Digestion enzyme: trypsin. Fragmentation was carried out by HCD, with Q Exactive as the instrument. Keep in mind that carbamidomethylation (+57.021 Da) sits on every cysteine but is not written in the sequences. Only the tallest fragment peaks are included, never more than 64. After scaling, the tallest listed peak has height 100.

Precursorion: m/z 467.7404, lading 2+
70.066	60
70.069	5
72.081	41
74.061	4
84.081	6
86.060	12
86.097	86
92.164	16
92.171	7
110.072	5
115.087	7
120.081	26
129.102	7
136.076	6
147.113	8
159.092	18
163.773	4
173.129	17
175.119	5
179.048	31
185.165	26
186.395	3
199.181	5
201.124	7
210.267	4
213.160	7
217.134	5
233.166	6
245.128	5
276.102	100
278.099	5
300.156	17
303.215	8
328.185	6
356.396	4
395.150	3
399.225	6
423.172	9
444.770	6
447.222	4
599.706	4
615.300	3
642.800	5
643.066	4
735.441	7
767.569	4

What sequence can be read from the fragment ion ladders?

The precursor is at m/z 467.7404, its charge is 2+, and its neutral mass is 933.466 Da.

y ladder (C-terminus first), start = water + proton (19.018):
y1 179.048: +160.030 = C(+57.02)
y2 276.102: +97.054 = P
y3 423.172: +147.070 = F
MH+ - last y ion: 511.30 = an unread stretch

b ladder, read from the N-terminal end, beginning with a proton (1.007):
b2 213.160: +212.153 = a gap (could be L/I + V, in either order)
b3 328.185: +115.025 = D
b4 399.225: +71.040 = A

The complement of y 423.172 lies 113.08 from b 399.225: L/I

So far the sequence reads <gap 212.153>DALFPC, with masses in place of the unread parts. Each L may be isoleucine.

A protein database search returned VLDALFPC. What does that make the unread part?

212.153 = VL (calculated 212.152)
Its calculated mass is 933.463 Da, and the precursor gives 933.466.

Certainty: confident
Assigned peaks:
70.066,imm. P
72.081,imm. V
86.097,imm. L/I
120.081,imm. F
179.048,y1
185.165,a2
213.160,b2
217.134,FP-CO internal
245.128,FP internal
276.102,y2
300.156,LDA internal
328.185,b3
399.225,b4
423.172,y3
447.222,DALF internal